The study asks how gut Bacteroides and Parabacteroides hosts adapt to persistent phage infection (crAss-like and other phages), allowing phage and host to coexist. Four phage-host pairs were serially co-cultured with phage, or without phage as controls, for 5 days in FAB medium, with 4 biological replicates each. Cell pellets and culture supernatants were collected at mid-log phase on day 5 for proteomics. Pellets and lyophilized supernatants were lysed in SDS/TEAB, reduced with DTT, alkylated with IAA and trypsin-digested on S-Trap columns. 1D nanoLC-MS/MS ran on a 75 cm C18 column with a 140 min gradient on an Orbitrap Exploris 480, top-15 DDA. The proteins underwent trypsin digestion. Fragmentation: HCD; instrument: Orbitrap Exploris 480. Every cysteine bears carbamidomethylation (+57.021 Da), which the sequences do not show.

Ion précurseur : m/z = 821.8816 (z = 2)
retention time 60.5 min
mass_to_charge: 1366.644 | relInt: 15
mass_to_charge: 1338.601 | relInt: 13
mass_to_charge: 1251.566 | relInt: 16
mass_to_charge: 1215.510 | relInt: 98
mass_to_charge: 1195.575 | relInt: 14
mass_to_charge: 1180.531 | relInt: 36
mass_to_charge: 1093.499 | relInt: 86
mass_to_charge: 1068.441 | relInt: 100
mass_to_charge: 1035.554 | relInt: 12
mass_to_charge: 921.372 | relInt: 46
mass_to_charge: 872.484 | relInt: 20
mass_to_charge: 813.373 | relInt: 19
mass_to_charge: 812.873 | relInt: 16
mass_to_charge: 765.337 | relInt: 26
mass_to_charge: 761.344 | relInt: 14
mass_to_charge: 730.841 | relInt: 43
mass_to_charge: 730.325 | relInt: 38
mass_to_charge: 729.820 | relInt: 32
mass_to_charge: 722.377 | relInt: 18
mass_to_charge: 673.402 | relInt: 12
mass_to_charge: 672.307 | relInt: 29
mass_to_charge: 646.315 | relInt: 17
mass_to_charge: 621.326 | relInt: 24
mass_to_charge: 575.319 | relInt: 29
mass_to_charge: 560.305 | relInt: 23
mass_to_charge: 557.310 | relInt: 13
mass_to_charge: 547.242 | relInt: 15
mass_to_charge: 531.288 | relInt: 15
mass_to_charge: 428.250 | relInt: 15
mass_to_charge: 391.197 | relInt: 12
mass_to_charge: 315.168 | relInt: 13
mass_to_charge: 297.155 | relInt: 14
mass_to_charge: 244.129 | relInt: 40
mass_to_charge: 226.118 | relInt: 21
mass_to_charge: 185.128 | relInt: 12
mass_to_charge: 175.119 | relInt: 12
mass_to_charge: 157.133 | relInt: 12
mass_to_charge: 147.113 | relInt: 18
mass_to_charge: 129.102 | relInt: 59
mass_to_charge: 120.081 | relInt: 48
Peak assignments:
120.08	imm. F
157.13	a(2)
175.12	y(1)
185.13	b(2)
244.13	int. DK
315.17	int. ADK
391.20	int. DKF
428.25	b(4)
531.29	y(4)
557.31	b(5)-H2O
575.32	b(5)
646.32	y(5)
672.31	y(10)++
729.82	y(11)++
730.33	y(11)++ isotope
761.34	y(6)
765.34	y(12)++
812.87	p-H2O++
813.37	p-NH3++
921.37	y(7)
1068.44	y(8)
1215.51	y(9)
Peptide call: IADKFFCDDEINR
ID confidence: 99%
Not ruled out: none
Mods: only the fixed ones | Formula: C71H107N19O24S | From protein: Aspartate carbamoyltransferase regulatory chain (pyrI, A0A139LID5) | Precursor neutral mass: 1641.749 Da | Order taken from the database: E10-N12
Looks chimeric with: GAM(ox)GNCYAQLGQLDK/2 at m/z 821.37, with y(1) 147.11, y(5) 560.31, y(8) 872.48, y(10) 1195.58, y(12) 1366.64